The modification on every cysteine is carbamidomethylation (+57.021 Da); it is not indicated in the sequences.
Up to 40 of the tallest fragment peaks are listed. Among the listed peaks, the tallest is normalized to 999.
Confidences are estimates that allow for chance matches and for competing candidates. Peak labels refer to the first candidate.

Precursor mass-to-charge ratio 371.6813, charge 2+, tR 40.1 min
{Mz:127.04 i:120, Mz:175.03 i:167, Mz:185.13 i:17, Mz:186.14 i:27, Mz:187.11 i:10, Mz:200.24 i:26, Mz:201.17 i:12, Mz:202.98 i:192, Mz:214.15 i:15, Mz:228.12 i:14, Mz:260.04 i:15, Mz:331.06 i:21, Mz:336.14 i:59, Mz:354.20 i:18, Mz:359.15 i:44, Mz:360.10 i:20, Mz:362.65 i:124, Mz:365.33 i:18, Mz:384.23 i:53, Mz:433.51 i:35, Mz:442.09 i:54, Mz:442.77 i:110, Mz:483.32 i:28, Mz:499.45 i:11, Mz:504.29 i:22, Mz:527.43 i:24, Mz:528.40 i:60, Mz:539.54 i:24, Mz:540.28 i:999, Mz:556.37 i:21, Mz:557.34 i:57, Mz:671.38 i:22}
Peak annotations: {"y3 +DHI": 384.23, "y4 +V": 483.32, "y5 +G": 540.28, "y6 +M": 671.38, "y6 2+": 336.14, "b2 +AM": 202.98, "b4 +GV": 359.15, "b2-H2O": 185.13, "a2": 175.03, "precursor-H2O 2+": 362.65}
Best candidate: AMGVDHI
Conf.: 98%
Close rivals: none
Calculated mass: 741.3480 Da
Mass error: +0.1 ppm
Bond coverage: 4 of 6
From protein: Isochorismate synthase DhbC (dhbC, P45744)
Taxon: Bacillus subtilis
Measured neutral mass: 741.348 Da

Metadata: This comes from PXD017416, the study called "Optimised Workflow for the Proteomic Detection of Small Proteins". Biological source: Bacillus subtilis subsp. subtilis str. 168. Recorded for this sample: strain: 168 trp+; material: cells; extract: trypsin digest; method: LTQ Orbitrap Elite, CID. Cleavage enzyme: trypsin. Fragmented using CID. Fragment masses are of low resolution, good to about 0.5 m/z.